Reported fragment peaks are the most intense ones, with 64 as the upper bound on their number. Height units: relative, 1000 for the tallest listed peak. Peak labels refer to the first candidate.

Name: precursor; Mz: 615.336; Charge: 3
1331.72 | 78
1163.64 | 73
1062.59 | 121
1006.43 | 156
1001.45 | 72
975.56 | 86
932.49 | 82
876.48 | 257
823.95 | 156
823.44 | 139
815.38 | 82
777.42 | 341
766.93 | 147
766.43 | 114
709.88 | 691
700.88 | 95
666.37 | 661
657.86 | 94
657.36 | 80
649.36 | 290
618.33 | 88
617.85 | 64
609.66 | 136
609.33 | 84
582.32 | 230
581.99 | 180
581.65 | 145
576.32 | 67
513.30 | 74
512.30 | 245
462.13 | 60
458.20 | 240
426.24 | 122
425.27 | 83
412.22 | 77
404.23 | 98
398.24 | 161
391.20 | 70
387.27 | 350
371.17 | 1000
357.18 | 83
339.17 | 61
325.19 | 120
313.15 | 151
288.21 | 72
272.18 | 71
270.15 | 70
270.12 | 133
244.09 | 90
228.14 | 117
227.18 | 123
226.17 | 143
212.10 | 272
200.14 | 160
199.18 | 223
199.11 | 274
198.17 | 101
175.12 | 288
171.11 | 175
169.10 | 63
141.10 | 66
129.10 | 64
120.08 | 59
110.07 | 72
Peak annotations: y13^2+ (709.88); y12^2+ (666.37); y6 (777.42); y5 (649.36); y1 (175.12); b2 (199.11); int PN (212.10); y7 (876.48); y4 (512.30); y10^2+ (582.32); y16^3+ isotope (581.99); a2 (171.11); a4 (398.24); int NI-28 (200.14); y15^2+ isotope (823.95); b3 (313.15); y14^2+ isotope (766.93); y16^3+ (581.65); y15^2+ (823.44); precursor-17^3+ (609.66); b4 (426.24); y9 (1062.59); int PNI (325.19); int NI (228.14); y14^2+ (766.43); y13-18^2+ (700.88); y12-17^2+ (657.86); y8 (975.56); precursor-18^3+ (609.33); y3 (425.27); int SPAT (357.18); y12-18^2+ (657.36); y12 (1331.72); int PNIS (412.22); y10 (1163.64); immonium H (110.07); y2 (288.21); int PAT (270.15); int PA-28 (141.10); y11^2+ (617.85); int PA (169.10)
Candidate sequences:
  TPNISPATSVVQHSHLR [99%]
Monoisotopic mass: 1842.9700 Da
Intensity explained: 66%
Backbone bonds with an ion: 16 of 16
Source protein: BTB/POZ domain-containing protein KCTD3 (KCTD3, Q9Y597)
Protein positions: 608-624
Organism: Homo sapiens
Measured neutral mass: 1842.986 Da

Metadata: In terms of species, the sample is from Homo sapiens. MS2 fragmentation method: HCD.